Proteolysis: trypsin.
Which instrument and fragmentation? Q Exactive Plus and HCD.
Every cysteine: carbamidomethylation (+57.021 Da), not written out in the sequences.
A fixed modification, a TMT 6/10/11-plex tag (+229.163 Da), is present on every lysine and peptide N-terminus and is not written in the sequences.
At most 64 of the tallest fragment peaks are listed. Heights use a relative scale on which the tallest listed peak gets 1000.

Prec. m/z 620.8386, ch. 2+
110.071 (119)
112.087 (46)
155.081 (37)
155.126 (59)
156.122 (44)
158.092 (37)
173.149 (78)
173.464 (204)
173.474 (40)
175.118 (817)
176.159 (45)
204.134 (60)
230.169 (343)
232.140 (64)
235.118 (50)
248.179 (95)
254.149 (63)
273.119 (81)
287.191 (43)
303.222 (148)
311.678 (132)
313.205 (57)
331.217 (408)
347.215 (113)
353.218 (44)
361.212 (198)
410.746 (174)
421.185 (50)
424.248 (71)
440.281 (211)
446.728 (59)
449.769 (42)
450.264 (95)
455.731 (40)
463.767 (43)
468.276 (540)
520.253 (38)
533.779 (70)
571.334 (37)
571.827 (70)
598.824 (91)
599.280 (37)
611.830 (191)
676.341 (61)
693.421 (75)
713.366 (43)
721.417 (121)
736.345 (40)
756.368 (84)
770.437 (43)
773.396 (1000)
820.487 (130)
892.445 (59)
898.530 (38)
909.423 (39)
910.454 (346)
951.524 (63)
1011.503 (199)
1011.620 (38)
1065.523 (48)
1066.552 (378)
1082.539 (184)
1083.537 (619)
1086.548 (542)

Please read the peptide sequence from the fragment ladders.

The precursor at m/z 620.8386 with charge 2+ has a neutral mass of 1239.663 Da.

Reading the y ions from the C-terminus, with water plus a proton (19.018) as the start:
y1 175.118: +156.100 = R
y3 421.185: +246.067 = possibly D + M
y4 520.253: +99.068 = V
y ion 676.341: +156.088 = possibly R, or G + V
y ion 773.396: +97.055 = P
y ion 910.454: +137.058 = H
From the final y ion to the full peptide (MH+): 330.22 = T with the terminal +229.16

Stepping through the b ions from the N-terminus, beginning from a proton (1.007):
b1 331.217: +330.210 = T with the terminal +229.16
b2 468.276: +137.059 = H
b ion 721.417: +253.141 = possibly P + R
b ion 820.487: +99.070 = V
b ion 951.524: +131.037 = M
b ion 1066.552: +115.028 = D
Interval from the last b ion to the full peptide (MH+ less H2O): 156.11 = R

Partial sequence: THP(156.088 Da)VMDR.

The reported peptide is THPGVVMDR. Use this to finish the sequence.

156.088 = GV (calculated 156.090)
The whole peptide comes to 1239.660 Da, against 1239.663 measured.

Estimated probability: 0.99
Peak annotations: y7 at 773.40; y1 at 175.12; b2 at 468.28; b1 at 331.22; b8 at 1066.55; y8 at 910.45; whole tag at 230.17; a2 at 440.28; b5++ at 361.21; precursor-H2O++ at 611.83; b6++ at 410.75; a1 at 303.22; b4++ at 311.68; b6 at 820.49; b5 at 721.42; imm. H at 110.07; b2-H2O at 450.26; y7-NH3 at 756.37; y2-NH3 at 273.12; a5 at 693.42; b8++ at 533.78; b7 at 951.52; int(PGV) at 254.15; y6 at 676.34; y8-H2O++ at 446.73; y8-H2O at 892.45; int(HP) at 235.12; y3 at 421.19; imm. R-NH3 at 112.09; int(PGVV) at 353.22; y8++ at 455.73; y4 at 520.25; int(PG) at 155.08; int(PGVVMD) at 599.28; y1-NH3 at 158.09